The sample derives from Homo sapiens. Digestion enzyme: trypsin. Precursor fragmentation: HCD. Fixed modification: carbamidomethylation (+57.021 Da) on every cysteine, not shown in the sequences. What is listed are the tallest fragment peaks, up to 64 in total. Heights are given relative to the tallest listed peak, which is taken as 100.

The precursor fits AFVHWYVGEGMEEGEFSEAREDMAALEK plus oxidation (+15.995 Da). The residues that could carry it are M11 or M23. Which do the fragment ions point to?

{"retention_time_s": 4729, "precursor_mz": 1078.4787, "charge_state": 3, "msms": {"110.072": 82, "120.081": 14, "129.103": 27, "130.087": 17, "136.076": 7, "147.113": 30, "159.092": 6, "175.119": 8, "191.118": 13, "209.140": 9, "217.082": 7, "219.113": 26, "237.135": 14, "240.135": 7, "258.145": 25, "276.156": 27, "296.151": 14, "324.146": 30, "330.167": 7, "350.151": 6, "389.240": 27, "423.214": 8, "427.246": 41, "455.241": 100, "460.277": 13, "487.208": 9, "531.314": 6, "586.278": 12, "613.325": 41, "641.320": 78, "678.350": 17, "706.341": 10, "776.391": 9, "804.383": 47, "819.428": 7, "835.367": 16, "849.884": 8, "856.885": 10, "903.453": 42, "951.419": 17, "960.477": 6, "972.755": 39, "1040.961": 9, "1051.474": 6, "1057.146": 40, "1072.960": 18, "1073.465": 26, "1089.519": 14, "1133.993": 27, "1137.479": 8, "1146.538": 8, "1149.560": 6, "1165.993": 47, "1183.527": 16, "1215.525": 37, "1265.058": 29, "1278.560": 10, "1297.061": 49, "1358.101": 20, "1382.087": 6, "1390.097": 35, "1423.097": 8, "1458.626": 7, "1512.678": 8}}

Ion evidence (y6 at 678.350, y15^2 at 849.884 and y10 at 1149.560) fits M23, not M11. site: M23 | peptide: AFVHWYVGEGMEEGEFSEAREDM[Oxidation]AALEK.

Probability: 99%
Peak assignments:
m/z 147.113: y1 +K
m/z 276.156: y2 +E
m/z 389.240: y3 +L
m/z 460.277: y4 +A
m/z 531.314: y5 +A
m/z 678.350: y6 +M[Oxidation]
m/z 1149.560: y10
m/z 849.884: y15^2
m/z 1072.960: y19^2
m/z 1137.479: y20^2 +E
m/z 1165.993: y21^2 +G
m/z 1215.525: y22^2 +V
m/z 1297.061: y23^2 +Y
m/z 1390.097: y24^2 +W
m/z 1458.626: y25^2 +H
m/z 972.755: y25^3
m/z 219.113: b2 +AF
m/z 455.241: b4 +VH
m/z 641.320: b5 +W
m/z 804.383: b6 +Y
m/z 903.453: b7 +V
m/z 960.477: b8 +G
m/z 1089.519: b9 +E
m/z 1146.538: b10 +G
m/z 1423.097: b25^2
m/z 129.103: y1-H2O
m/z 130.087: y1-NH3
m/z 258.145: y2-H2O
m/z 1040.961: y19-CH4SO^2
m/z 1133.993: y21-CH4SO^2
m/z 1183.527: y22-CH4SO^2
m/z 1265.058: y23-CH4SO^2
m/z 1358.101: y24-CH4SO^2
m/z 191.118: a2
m/z 427.246: a4
m/z 613.325: a5
m/z 776.391: a6
m/z 1057.146: p-CH4SO^3
m/z 209.140: internal VH-CO
m/z 217.082: internal SE
m/z 237.135: internal VH
m/z 296.151: internal HW-CO
m/z 324.146: internal HW
m/z 350.151: internal WY
m/z 423.214: internal VHW
m/z 487.208: internal HWY
m/z 586.278: internal VHWY
m/z 110.072: H immonium
m/z 120.081: F immonium
m/z 136.076: Y immonium
m/z 159.092: W immonium
m/z 1073.465: y19^2 13C